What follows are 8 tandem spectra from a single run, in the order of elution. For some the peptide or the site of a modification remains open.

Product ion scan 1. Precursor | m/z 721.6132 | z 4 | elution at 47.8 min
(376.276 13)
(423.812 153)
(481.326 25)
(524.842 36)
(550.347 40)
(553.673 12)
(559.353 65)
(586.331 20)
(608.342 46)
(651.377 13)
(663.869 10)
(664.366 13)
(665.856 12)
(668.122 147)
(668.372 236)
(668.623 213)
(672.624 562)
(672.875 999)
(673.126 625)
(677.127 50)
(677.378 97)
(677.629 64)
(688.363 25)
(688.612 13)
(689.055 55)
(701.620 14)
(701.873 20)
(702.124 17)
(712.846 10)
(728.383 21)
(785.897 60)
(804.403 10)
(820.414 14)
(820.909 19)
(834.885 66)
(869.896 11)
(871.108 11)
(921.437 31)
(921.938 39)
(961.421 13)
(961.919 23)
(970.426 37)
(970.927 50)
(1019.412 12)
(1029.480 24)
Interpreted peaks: 376.276: y1, 423.812: y3²⁺, 481.326: y4²⁺, 524.842: y5²⁺, 608.342: y6²⁺, 665.856: y7²⁺, 1029.480: b7, 834.885: b10²⁺, 1019.412: b13²⁺, 559.353: y6-H3PO4²⁺, 728.383: b9-H3PO4²⁺, 785.897: b10-H3PO4²⁺, 970.426: b13-H3PO4²⁺, 970.927: b13-H3PO4²⁺+i
Ranking: {"[TMT6plex]-NQNENAEK[TMT6plex]S[Phospho]DS[Phospho]SDLK[TMT6plex]K[TMT6plex]": "moderate", "[TMT6plex]-NQNENAEK[TMT6plex]S[Phospho]DSS[Phospho]DLK[TMT6plex]K[TMT6plex]": "very low"}

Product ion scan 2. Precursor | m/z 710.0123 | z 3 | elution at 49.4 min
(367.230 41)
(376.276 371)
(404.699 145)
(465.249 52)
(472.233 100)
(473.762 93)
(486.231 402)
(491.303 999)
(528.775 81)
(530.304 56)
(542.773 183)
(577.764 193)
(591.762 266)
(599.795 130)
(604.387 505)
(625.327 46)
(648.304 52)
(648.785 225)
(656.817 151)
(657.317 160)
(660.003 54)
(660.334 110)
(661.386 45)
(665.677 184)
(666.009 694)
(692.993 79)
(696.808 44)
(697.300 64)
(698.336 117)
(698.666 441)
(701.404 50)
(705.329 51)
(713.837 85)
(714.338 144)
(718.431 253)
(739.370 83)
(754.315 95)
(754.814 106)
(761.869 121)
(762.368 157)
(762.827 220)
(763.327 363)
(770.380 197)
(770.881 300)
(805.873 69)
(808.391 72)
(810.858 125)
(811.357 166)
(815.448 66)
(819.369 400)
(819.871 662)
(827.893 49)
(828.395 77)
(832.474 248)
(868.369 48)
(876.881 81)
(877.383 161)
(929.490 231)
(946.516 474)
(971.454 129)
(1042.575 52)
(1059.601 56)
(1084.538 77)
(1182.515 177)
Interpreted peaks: 376.276: y1, 491.303: y2, 604.387: y3, 718.431: y4, 832.474: y5, 946.516: y6, 473.762: y6²⁺, 1059.601: y7, 530.304: y7²⁺, 367.230: b1, 625.327: b4, 739.370: b5, 1182.515: b8, 591.762: b8²⁺, 648.785: b9²⁺, 762.827: b11²⁺, 819.369: b12²⁺, 876.881: b13²⁺, 701.404: y4-NH3, 815.448: y5-NH3, 929.490: y6-NH3, 465.249: y6-NH3²⁺, 1042.575: y7-NH3, 808.391: b6-H3PO4, 404.699: b6-H3PO4²⁺, 971.454: b7-H3PO4, 486.231: b7-H3PO4²⁺, 1084.538: b8-H3PO4, 542.773: b8-H3PO4²⁺, 599.795: b9-H3PO4²⁺, 656.817: b10-H3PO4²⁺, 713.837: b11-H3PO4²⁺, 754.315: b11-NH3²⁺, 770.380: b12-H3PO4²⁺, 810.858: b12-NH3²⁺, 827.893: b13-H3PO4²⁺, 868.369: b13-NH3²⁺, 657.317: b10-H3PO4²⁺+i, 714.338: b11-H3PO4²⁺+i, 754.814: b11-NH3²⁺+i, 763.327: b11²⁺+i, 770.881: b12-H3PO4²⁺+i, 811.357: b12-NH3²⁺+i, 819.871: b12²⁺+i, 828.395: b13-H3PO4²⁺+i, 877.383: b13²⁺+i
Ranking: {"[TMT6plex]-HSGNNS[Phospho]YINNNLDK[TMT6plex]": "very high"}

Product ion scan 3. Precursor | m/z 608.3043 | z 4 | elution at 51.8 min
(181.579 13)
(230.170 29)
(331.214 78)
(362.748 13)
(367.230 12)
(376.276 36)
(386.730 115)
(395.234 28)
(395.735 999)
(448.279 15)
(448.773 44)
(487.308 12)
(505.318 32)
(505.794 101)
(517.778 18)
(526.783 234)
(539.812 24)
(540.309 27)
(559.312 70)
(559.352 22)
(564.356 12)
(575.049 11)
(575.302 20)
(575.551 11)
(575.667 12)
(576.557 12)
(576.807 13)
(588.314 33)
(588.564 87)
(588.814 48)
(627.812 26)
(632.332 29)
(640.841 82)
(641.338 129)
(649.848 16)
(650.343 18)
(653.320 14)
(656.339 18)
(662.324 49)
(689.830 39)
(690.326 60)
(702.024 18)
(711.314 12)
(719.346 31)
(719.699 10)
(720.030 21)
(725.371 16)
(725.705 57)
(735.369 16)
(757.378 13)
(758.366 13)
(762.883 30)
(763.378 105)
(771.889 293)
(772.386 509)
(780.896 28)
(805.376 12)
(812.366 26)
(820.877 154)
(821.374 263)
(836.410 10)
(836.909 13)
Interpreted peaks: 376.276: y1, 505.318: y2, 331.214: y3²⁺, 395.735: y4²⁺, 526.783: y6²⁺, 627.812: y8²⁺, 711.314: y9²⁺, 367.230: b1, 362.748: b2²⁺, 448.279: b4²⁺, 689.830: b8²⁺, 820.877: b10²⁺, 487.308: y2-H2O, 386.730: y4-H2O²⁺, 517.778: y6-H2O²⁺, 662.324: y9-H3PO4²⁺, 719.346: y10-H3PO4²⁺, 539.812: b6-H3PO4²⁺, 640.841: b8-H3PO4²⁺, 771.889: b10-H3PO4²⁺, 812.366: b10-NH3²⁺, 836.410: b11-H3PO4²⁺, 230.170: intact tag, 540.309: b6-H3PO4²⁺+i, 690.326: b8²⁺+i, 772.386: b10-H3PO4²⁺+i, 821.374: b10²⁺+i, 836.909: b11-H3PO4²⁺+i
Ranking: {"[TMT6plex]-HK[TMT6plex]GNNS[Phospho]SDFDEREK[TMT6plex]": "very high"}

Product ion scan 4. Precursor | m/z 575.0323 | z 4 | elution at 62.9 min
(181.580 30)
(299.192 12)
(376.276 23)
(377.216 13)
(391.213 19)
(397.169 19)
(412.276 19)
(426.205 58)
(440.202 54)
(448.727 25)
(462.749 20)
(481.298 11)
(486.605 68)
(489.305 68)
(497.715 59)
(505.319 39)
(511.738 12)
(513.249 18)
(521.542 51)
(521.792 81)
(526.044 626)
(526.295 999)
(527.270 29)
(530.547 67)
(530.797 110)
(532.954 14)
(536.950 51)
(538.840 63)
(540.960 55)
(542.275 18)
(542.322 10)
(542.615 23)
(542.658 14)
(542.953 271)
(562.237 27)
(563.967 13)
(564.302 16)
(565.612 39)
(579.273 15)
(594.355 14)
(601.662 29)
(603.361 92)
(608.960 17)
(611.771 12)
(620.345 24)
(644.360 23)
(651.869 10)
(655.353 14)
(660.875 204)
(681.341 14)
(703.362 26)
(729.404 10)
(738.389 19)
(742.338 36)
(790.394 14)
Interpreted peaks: 376.276: y1, 505.319: y2, 620.345: y3, 489.305: y4²⁺, 538.840: y5²⁺, 603.361: y6²⁺, 660.875: y7²⁺, 729.404: y8²⁺, 486.605: y8³⁺, 540.960: y9³⁺, 397.169: b1, 594.355: y6-H2O²⁺, 651.869: y7-H2O²⁺, 412.276: b2-H3PO4, 579.273: b3-H3PO4, 742.338: b4-H3PO4, 440.202: b5-H3PO4²⁺, 497.715: b6-H3PO4²⁺, 562.237: b7-H3PO4²⁺, 611.771: b8-H3PO4²⁺, 790.394: b9-H3PO4²⁺
Ranking: {"[TMT6plex]-S[Phospho]LS[Phospho]YHDEVK[TMT6plex]DEK[TMT6plex]": "very high"}

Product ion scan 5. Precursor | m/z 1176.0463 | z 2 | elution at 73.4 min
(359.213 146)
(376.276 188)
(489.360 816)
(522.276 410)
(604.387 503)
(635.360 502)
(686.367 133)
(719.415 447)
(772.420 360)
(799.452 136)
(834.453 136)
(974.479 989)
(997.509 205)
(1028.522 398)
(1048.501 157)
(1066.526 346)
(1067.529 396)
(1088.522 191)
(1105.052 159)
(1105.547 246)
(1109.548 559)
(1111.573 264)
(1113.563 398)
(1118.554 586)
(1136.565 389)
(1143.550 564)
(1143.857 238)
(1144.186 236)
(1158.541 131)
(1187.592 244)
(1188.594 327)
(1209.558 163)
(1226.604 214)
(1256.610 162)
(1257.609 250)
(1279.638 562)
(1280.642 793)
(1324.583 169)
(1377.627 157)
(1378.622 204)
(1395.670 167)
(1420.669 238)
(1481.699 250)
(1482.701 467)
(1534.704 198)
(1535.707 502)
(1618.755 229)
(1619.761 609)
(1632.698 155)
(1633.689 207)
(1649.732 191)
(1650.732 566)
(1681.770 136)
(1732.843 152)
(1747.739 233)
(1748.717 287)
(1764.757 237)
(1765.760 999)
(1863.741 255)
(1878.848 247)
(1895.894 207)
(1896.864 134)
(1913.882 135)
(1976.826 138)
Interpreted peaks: 376.276: y1, 489.360: y2, 604.387: y3, 719.415: y4, 997.509: y6, 1377.627: y9, 359.213: b1, 522.276: b2, 635.360: b3, 772.420: b4, 974.479: b6, 1088.522: b7, 1187.592: b8, 1066.526: y7-H3PO4, 1279.638: y9-H3PO4, 1481.699: y11-H3PO4, 1618.755: y12-H3PO4, 1256.610: b9-H3PO4, 1534.704: b11-H3PO4, 1649.732: b12-H3PO4, 1764.757: b13-H3PO4, 1067.529: y7-H3PO4+i, 1188.594: b8+i, 1257.609: b9-H3PO4+i, 1280.642: y9-H3PO4+i, 1378.622: y9+i
Ranking: {"[TMT6plex]-EYIHSDNVS[Phospho]YDDDIK[TMT6plex]": "very high"}

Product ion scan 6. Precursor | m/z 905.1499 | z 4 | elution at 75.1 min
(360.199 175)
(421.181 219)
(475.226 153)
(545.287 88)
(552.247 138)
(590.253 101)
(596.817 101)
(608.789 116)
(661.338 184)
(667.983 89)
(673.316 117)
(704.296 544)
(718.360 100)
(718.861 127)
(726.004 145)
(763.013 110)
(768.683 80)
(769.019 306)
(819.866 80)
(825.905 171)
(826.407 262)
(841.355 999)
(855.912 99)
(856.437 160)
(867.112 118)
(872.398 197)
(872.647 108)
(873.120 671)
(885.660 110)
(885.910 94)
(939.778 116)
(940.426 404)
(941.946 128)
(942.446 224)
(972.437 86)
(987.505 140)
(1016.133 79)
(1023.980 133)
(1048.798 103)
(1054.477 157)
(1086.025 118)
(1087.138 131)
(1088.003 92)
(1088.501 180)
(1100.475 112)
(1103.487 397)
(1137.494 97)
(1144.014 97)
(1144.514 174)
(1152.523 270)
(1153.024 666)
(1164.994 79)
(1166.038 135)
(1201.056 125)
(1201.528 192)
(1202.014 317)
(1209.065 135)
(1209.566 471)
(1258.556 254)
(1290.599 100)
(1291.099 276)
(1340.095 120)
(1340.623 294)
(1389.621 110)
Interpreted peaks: 360.199: y3, 475.226: y4, 590.253: y5, 704.296: y6, 841.355: y7, 421.181: y7²⁺, 940.426: y8, 1103.487: y9, 552.247: y9²⁺, 608.789: y10²⁺, 673.316: y11²⁺, 596.817: b8²⁺, 661.338: b9²⁺, 718.360: b10²⁺, 825.905: b12²⁺, 941.946: b14-H3PO4²⁺, 1088.003: b16-H3PO4²⁺, 1152.523: b17-H3PO4²⁺, 1209.065: b18-H3PO4²⁺, 1290.599: b19-H3PO4²⁺, 718.861: b10²⁺+i, 826.407: b12²⁺+i, 942.446: b14-H3PO4²⁺+i, 1088.501: b16-H3PO4²⁺+i, 1153.024: b17-H3PO4²⁺+i, 1291.099: b19-H3PO4²⁺+i
Ranking: {"[TMT6plex]-RNSLTNNYENTNYS[Phospho]YEEIYVHNDDNAR": "high"}

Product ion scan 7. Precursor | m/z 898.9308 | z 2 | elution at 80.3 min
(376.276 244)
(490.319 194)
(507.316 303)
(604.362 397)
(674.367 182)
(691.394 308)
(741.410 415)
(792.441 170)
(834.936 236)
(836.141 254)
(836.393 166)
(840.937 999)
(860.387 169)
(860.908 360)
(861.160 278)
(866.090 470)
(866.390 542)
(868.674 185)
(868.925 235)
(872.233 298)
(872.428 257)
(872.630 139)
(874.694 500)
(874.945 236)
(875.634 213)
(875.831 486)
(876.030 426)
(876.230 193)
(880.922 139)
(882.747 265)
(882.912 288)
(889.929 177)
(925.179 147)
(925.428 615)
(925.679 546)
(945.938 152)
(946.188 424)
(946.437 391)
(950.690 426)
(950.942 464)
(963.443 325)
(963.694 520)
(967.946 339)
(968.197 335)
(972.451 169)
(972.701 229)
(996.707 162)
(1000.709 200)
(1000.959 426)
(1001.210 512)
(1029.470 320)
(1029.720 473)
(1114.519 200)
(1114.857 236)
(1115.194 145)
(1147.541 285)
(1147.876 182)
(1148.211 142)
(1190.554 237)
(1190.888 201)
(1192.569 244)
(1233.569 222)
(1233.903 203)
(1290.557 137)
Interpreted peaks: 376.276: y1, 507.316: y2, 1190.554: y8, 1290.557: b9, 1192.569: b9-H3PO4, 889.929: precursor-H2O²⁺
Ranking: {"[TMT6plex]-FTES[Phospho]SVQSDMK[TMT6plex]": "low", "[TMT6plex]-FTESS[Phospho]VQSDMK[TMT6plex]": "very low", "[TMT6plex]-FT[Phospho]ESSVQSDMK[TMT6plex]": "very low"}

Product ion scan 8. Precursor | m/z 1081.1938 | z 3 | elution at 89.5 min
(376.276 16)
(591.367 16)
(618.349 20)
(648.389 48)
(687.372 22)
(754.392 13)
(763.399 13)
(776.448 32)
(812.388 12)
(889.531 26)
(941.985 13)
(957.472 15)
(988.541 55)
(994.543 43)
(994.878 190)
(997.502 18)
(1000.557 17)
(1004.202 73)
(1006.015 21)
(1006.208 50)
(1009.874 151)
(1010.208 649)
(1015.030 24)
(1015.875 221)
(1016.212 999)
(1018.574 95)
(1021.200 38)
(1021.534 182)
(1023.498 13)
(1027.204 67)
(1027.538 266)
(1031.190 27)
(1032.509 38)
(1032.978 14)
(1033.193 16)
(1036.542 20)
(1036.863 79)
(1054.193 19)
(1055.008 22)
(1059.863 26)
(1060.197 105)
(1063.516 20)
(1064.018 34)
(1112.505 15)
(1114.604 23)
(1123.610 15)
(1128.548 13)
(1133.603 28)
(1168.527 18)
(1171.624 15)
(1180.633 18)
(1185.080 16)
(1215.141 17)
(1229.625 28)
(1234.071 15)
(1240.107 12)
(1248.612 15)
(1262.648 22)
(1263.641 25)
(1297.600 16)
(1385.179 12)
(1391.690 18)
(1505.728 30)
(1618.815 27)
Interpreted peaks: 376.276: y1, 591.367: y3, 648.389: y4, 776.448: y5, 889.531: y6, 1018.574: y7, 1133.603: y8, 1262.648: y9, 1391.690: y10, 1505.728: y11, 1618.815: y12, 988.541: y13²⁺, 618.349: b3, 812.388: b9²⁺, 1112.505: b14²⁺, 1297.600: b17²⁺, 1000.557: y7-H2O, 1263.641: y18-H3PO4²⁺, 687.372: b4-H3PO4, 1168.527: b8-H3PO4, 763.399: b9-H3PO4²⁺, 1063.516: b14-H3PO4²⁺, 1248.612: b17-H3PO4²⁺, 1059.863: precursor-CH4SO³⁺, 1064.018: b14-H3PO4²⁺+i
Ranking: {"[TMT6plex]-QM[Oxidation]LS[Phospho]NS[Phospho]SLK[TMT6plex]LNEEDELQGSQK[TMT6plex]": "low", "[TMT6plex]-QM[Oxidation]LS[Phospho]NSS[Phospho]LK[TMT6plex]LNEEDELQGSQK[TMT6plex]": "very low", "[TMT6plex]-QM[Oxidation]LSNS[Phospho]S[Phospho]LK[TMT6plex]LNEEDELQGSQK[TMT6plex]": "very low"}

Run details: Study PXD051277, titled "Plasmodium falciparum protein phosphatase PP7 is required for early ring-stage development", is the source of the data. The specimen is from Plasmodium falciparum 3D7. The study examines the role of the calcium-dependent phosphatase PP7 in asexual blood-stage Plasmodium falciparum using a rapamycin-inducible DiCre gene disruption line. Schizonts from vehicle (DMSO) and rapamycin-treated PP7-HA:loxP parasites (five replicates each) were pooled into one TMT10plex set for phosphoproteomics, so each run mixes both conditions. Recorded for this sample: strain: 3D7 DiCre PP7-HA:loxP; material: schizonts (saponin-lysed parasite pellet); medium: RPMI 1640 with Albumax II in human erythrocytes; extract: SMOAC phosphopeptide enrichment, basic reversed-phase fractionation; tmt channels: vehicle (DMSO) vs rapamycin-induced PP7 disruption, 5 each; fraction: fraction 4. Enzyme used for proteolysis: trypsin. How were the spectra acquired? On Orbitrap Eclipse, using CID.